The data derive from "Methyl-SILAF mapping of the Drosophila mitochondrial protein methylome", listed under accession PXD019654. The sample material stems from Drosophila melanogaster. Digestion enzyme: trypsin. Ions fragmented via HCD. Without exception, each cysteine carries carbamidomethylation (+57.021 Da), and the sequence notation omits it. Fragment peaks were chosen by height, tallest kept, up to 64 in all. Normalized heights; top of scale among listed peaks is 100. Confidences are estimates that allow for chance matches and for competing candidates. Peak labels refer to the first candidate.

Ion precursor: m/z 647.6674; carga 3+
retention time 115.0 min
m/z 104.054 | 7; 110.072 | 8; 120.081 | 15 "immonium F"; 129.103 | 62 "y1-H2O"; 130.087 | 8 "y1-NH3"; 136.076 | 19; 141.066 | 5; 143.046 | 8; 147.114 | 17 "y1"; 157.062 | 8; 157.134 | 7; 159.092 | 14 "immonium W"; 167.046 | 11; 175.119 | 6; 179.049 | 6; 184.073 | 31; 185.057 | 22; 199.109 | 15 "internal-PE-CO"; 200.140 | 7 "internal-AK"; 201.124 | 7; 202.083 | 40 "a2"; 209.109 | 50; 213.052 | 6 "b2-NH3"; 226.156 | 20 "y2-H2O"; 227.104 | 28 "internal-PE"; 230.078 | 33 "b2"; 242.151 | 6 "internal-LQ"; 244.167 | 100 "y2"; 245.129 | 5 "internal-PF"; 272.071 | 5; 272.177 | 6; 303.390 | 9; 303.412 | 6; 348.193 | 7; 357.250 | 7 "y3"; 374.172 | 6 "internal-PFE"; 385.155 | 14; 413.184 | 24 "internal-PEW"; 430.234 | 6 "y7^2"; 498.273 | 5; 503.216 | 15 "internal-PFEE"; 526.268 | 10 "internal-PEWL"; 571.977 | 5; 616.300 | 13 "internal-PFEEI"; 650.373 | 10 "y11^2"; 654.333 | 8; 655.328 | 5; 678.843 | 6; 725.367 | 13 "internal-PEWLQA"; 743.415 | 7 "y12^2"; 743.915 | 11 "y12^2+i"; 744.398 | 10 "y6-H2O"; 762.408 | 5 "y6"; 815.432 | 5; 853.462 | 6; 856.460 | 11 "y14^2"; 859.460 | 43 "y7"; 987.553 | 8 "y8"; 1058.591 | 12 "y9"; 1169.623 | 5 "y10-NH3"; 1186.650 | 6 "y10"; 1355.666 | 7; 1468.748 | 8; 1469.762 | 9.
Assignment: NDPEWLQAKPFEEIPK
Confidence: 99%
Mods: none
Elemental formula: C90H133N21O27
Calculated monoisotopic mass: 1939.9680 Da
Precursor error: +6.4 ppm
Share of listed intensity explained: 66%
Species: Drosophila melanogaster